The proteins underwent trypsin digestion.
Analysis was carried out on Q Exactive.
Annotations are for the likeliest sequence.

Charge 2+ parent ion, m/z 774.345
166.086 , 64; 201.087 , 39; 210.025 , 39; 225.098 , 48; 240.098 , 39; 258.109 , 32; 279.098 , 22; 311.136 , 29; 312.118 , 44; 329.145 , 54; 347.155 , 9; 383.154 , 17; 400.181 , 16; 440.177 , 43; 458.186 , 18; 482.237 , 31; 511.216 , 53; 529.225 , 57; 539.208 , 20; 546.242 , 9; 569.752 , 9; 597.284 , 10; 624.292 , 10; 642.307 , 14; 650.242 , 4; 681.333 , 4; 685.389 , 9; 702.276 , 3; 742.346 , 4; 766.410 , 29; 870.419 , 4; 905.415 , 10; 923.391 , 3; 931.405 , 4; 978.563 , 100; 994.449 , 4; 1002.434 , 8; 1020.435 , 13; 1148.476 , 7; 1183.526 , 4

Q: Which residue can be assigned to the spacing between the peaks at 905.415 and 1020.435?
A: That is a gap of 115.020, so it matches aspartate (D) (residue mass 115.027).

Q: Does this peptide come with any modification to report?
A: No, none to report.

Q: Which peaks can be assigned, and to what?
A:
ion	m/z
y(1)+	166.086
b(2)+	225.098
b(4)+	482.237
b(8)+	1020.435
b(7)+	905.415
b(8)-H2O+	1002.434
b(6)+	742.346

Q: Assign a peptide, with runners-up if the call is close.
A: SHKEPYYDYAGAF
Est. probability: 0.99

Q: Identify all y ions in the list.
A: y1.

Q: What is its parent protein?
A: Serotransferrin-1 (tf1, P80426), residues 193 to 205 (shared; other genes: 3).

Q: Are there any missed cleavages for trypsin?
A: 1, after K3.

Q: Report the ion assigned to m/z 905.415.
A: The signal at m/z 905.415 corresponds to b(7)+, namely the first 7 residues (SHKEPYY), charge 1+.